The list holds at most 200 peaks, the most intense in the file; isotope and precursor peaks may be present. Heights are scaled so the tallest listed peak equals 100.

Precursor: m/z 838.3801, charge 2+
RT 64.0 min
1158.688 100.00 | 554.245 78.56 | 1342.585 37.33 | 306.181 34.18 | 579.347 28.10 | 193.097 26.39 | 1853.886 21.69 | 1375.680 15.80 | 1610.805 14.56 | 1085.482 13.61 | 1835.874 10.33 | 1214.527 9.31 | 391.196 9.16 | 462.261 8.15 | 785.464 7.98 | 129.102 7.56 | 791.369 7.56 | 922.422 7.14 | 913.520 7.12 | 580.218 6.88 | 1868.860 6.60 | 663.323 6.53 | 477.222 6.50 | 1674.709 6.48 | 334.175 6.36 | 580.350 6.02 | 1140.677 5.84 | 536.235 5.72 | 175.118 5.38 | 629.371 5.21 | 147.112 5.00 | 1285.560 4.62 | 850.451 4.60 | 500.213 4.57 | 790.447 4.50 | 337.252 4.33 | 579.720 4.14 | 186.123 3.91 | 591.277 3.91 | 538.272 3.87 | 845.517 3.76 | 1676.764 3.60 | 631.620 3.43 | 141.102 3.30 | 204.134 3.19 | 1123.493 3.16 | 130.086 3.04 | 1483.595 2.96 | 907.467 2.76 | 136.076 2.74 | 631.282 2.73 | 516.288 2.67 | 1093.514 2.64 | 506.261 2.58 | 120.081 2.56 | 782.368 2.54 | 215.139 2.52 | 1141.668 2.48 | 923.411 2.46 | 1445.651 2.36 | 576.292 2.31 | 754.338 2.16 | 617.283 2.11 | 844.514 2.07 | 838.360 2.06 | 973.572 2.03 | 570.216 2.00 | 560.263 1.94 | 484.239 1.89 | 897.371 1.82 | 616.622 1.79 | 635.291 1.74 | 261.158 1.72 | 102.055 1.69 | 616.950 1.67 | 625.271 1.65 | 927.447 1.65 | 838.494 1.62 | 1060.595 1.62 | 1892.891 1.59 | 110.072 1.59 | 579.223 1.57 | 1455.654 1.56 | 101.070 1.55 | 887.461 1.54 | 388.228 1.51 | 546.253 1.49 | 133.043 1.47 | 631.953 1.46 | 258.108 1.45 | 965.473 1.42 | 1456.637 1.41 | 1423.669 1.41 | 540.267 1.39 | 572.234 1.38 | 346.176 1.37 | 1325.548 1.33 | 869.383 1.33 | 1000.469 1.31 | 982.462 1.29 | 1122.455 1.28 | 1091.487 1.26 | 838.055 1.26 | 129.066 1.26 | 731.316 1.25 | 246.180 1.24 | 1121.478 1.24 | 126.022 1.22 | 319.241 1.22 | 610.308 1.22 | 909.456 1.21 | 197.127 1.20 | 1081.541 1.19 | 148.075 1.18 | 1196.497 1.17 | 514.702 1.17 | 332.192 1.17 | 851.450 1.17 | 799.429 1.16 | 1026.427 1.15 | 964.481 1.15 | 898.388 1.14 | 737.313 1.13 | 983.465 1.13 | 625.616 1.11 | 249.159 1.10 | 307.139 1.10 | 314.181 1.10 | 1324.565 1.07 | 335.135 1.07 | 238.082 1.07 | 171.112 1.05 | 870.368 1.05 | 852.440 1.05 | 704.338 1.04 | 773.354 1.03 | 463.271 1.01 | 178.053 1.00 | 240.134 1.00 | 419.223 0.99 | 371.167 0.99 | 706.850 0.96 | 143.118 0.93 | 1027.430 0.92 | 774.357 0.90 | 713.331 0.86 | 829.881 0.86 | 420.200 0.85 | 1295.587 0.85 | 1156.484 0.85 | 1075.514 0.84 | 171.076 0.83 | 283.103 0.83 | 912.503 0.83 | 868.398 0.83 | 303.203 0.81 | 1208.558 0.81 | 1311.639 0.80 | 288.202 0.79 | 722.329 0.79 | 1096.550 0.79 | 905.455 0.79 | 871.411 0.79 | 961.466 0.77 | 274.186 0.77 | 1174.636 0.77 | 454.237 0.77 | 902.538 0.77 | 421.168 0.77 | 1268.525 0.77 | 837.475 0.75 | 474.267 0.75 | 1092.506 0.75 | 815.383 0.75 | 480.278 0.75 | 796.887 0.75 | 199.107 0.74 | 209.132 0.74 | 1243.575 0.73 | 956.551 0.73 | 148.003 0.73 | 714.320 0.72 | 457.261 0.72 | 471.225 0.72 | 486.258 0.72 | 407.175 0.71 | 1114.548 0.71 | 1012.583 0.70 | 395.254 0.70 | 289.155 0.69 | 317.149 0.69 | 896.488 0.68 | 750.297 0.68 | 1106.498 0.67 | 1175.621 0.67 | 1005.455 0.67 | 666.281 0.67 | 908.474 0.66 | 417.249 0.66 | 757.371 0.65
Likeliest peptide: [Carbamidomethyl]-YLGAEYMQSVGNMR (0.70)
Fragment assignments:
y1 +R: 175.118
y3 +NM: 420.200
y4 +G: 477.222
y5 +V: 576.292
y6 +S: 663.323
y8 +MQ: 922.422
y9 +Y: 1085.482
y10 +E: 1214.527
y11 +A: 1285.560
y12 +G: 1342.585
b2 +[Carbamidomethyl]-YL: 334.175
b3 +G: 391.196
b5 +AE: 591.277
b6 +Y: 754.338
y11-NH3: 1268.525
y12-H2O: 1324.565
y12-NH3: 1325.548
a1: 193.097
a2: 306.181
int. GAE: 258.108
int. GAEY: 421.168
immonium Q: 101.070
immonium E: 102.055
immonium Y: 136.076

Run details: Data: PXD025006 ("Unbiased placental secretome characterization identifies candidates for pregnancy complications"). The biological source of the sample is Mus musculus. Conditioned medium separated by SDS-PAGE with in-gel trypsin digestion; cells and plasma extracted with acetonitrile (plasma also SPE), reduced, alkylated and trypsin-digested; nano LC-MS/MS on Q Exactive Orbitrap. Proteins were subjected to digestion with trypsin. Spectra from Q Exactive.